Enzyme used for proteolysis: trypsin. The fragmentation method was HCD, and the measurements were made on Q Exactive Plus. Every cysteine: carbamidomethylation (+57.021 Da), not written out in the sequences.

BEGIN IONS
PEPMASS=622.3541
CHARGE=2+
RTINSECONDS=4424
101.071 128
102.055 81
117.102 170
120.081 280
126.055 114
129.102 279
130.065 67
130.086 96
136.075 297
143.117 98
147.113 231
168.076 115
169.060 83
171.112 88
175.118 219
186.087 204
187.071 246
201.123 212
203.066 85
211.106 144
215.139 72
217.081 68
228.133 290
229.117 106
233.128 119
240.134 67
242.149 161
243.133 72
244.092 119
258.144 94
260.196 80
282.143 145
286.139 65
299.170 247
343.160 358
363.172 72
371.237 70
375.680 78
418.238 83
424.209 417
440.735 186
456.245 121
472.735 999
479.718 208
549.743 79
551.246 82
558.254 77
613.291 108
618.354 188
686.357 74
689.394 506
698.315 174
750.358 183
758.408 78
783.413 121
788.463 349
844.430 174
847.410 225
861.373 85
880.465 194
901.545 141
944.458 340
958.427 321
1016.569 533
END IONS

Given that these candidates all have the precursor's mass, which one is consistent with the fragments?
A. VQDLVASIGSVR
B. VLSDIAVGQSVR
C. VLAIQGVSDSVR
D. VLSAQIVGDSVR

VQDLVASIGSVR, choice A. Ion types: b and y; matched: 10 for A, 1 for B, 2 for C and 1 for D.

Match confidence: 99%
Peak labels: 1016.57 (y10); 689.39 (y7); 343.16 (b3); 788.46 (y8); 228.13 (b2); 175.12 (y1); 618.35 (y6); 211.11 (b2-17); 901.55 (y9); 101.07 (imm. Q); 456.25 (b4); 258.14 (int(VAS)); 418.24 (y4); 240.13 (int(VAS-18))